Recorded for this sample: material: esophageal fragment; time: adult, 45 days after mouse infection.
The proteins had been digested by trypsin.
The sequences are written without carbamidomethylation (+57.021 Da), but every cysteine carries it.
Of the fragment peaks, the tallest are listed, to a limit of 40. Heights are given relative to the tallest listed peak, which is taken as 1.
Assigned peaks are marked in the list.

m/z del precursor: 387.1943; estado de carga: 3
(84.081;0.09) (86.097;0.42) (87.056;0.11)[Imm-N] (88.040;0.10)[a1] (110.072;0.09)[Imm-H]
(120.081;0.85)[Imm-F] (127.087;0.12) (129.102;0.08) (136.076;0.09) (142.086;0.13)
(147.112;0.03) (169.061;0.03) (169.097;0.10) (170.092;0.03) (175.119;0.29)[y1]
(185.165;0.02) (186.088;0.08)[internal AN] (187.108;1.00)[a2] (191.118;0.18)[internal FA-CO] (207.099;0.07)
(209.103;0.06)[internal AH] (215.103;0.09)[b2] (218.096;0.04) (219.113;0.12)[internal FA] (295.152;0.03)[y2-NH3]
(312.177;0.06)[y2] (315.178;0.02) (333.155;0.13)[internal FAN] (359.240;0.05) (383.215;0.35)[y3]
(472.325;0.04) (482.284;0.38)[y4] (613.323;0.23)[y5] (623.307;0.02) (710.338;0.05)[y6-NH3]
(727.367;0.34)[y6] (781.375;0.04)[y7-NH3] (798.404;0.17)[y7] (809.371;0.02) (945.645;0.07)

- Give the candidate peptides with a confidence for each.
  DVFANMVAHR (99%)

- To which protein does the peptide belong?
  HABP4_PAI-RBP1 domain-containing protein (G4VL28), residues 300 to 309 (not unique: other genes encoding it, 1).

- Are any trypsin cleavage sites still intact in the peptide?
  None.

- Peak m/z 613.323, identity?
  That's y5 at m/z 613.323, in other words the last 5 residues (MVAHR), charge 1+.